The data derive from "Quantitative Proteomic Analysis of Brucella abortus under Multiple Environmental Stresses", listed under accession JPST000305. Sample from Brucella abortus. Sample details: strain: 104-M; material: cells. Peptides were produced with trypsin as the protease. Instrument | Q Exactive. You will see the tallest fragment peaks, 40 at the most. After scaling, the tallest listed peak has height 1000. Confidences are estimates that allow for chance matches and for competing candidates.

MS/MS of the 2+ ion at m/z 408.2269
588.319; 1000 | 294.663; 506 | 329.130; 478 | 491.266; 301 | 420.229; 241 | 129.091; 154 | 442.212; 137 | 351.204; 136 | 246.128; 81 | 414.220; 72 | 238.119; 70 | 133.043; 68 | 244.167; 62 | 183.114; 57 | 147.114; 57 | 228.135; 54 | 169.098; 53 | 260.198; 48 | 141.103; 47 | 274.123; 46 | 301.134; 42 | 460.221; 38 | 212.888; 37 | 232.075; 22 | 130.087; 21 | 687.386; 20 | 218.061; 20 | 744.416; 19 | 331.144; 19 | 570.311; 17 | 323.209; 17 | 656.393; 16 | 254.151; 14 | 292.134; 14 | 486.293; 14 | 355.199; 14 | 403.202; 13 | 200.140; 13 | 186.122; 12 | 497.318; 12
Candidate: AGVPAC[Carbamidomethyl]LK (99%)
Modified residues: carbamidomethylation on C6
Molecular formula: C35H62N10O10S
Mass error: +2.6 ppm
Intensity explained: 80%
Cleavages seen: 7 of 7
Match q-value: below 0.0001
Neutral mass: 814.439 Da
Order not shown by the fragments: none
Fragment ions:
147.114  y1
260.198  y2
420.229  y3
491.266  y4
588.319  y5
294.663  y5++
687.386  y6
744.416  y7
228.135  b3
130.087  y1-NH3
403.202  y3-NH3
200.140  a3
141.103  int. PA-CO
169.098  int. PA
232.075  int. AC[Carbamidomethyl]
246.128  int. C[Carbamidomethyl]L-CO
254.151  int. GVP
274.123  int. C[Carbamidomethyl]L
329.130  int. PAC[Carbamidomethyl]
442.212  int. PAC[Carbamidomethyl]L
133.043  immonium C(cam)